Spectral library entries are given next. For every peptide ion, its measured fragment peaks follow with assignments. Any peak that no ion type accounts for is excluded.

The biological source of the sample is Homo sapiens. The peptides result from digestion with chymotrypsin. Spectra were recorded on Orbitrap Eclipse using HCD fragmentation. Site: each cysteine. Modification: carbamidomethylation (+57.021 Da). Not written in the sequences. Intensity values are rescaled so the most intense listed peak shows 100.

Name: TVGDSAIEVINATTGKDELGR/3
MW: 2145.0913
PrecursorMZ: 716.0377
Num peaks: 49
171.1129 3 int. LG
173.1285 100 a2
185.1283 3 int. AI
201.1235 25 b2
215.1390 3 int. IE-28
228.1348 3 int. IN
229.1187 3 int. EV
232.1404 3 y2
240.1356 3 b3-18
243.1341 8 int. IE
258.1442 3 b3
260.0890 3 int. GDS
272.1259 3 int. VGD
272.1595 3 int. SAI
314.1721 4 int. AIE
331.1253 10 int. GDSA
342.2025 5 int. IEV
345.2250 4 y3
474.2685 8 y4
513.2332 3 b6-18
572.2897 3 y11-18^2
581.2972 8 y11^2
589.2951 6 y5
637.8405 10 y12^2
644.3295 4 b7
687.3727 11 y13^2
742.8889 2 y14-18^2
743.3812 3 y14-17^2
751.8947 21 y14^2
774.4116 11 y7
808.4359 14 y15^2
843.9543 6 y16^2
875.4584 12 y8
887.4664 9 y17^2
944.9782 4 y18^2
959.4838 3 y9-17
964.4918 7 y19-18^2
973.4949 45 y19^2
976.5042 23 y9
1047.5422 19 y10
1144.5557 5 y11-17
1161.5845 42 y11
1257.6382 4 y12-17
1274.6669 36 y12
1356.7096 3 y13-17
1373.7361 17 y13
1485.7500 3 y14-17
1502.7759 18 y14
1615.8652 3 y15
Confidence: secure

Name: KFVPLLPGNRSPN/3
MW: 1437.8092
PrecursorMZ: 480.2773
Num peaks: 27
120.0798 8 immonium F
127.0857 6 int. PG-28
155.0805 9 int. PG
169.1322 4 int. VP-28
183.1480 10 int. PL-28
197.1278 4 int. VP
211.1429 15 int. PL
230.1123 8 y2
269.1228 3 int. PGN
324.2272 14 int. PLL
344.1948 6 int. FVP
357.2275 16 b3-18
362.6717 20 y7-17^2
371.1852 57 y7^2
375.2384 19 b3
425.2252 9 int. PGNR
472.2917 11 b4
512.2580 7 int. PGNRS
557.3820 10 a5
567.3671 7 b5-18
585.3762 53 b5
587.2935 12 y5
644.3110 50 y6
670.4655 4 a6
698.4612 16 b6
724.3394 26 y7-17
741.3647 100 y7
Confidence: secure

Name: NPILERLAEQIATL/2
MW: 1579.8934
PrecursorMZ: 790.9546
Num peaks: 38
132.1016 8 y1
145.0977 7 int. AT-28
173.0917 18 int. AT
183.1487 8 int. PI-28
185.1283 5 int. LA
211.1430 7 int. PI
212.1028 10 b2
215.1381 13 y2-18
233.1490 35 y2
240.0993 6 int. EQ-18
242.1513 7 int. QI
243.1349 9 int. LE
258.1080 10 int. EQ
286.1759 19 y3-18
308.1613 15 b3-17
325.1869 30 b3
329.1445 6 int. AEQ
438.2719 7 b4
454.2721 6 b8^2
518.7924 19 b9^2
582.8218 54 b10^2
723.4199 13 b6
782.4362 6 p-17^2
836.4947 6 b7
907.5338 28 b8
996.5778 5 y9-18
1008.5823 8 a9
1019.5485 10 b9-17
1036.5781 54 b9
1125.6244 7 y10-18
1143.6329 7 y10
1147.6124 19 b10-17
1164.6351 100 b10
1249.7206 25 a11
1256.7246 11 y11
1277.7181 29 b11
1320.7627 18 a12
1348.7583 31 b12
Confidence: secure

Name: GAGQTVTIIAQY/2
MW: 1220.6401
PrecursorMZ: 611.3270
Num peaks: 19
129.0654 29 b2
136.0754 74 immonium Y
182.0809 100 y1
186.0872 32 b3
292.1295 80 y2-18
293.1132 76 y2-17
310.1405 60 y2
364.1513 33 y3-17
381.1765 16 y3
415.1961 16 b5
496.2547 36 b6-18
514.2588 20 b6
597.3001 21 b7-18
615.3089 19 b7
710.3838 55 b8-18
728.3932 42 b8
823.4659 19 b9-18
824.4543 18 b9-17
841.4749 21 b9
Confidence: secure

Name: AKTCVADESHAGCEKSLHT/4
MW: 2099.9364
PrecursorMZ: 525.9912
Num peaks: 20
200.1395 86 b2
239.1155 27 y2-18
257.1248 54 y2
283.1787 15 b3-18
301.1885 17 b3
501.7429 21 y9^2
502.2432 26 y9^2 M+1
521.4946 24 p-18^4
560.2919 19 b5
570.2697 28 y10^2
614.2938 45 b6-17
735.8237 31 y13^2
746.3535 21 b7
762.8399 28 y14-17^2
771.3404 92 y14^2
771.8458 100 y14^2 M+1
812.3772 39 y15-17^2
820.8846 76 y15^2
931.4324 24 y8
1002.4739 37 y9
Confidence: secure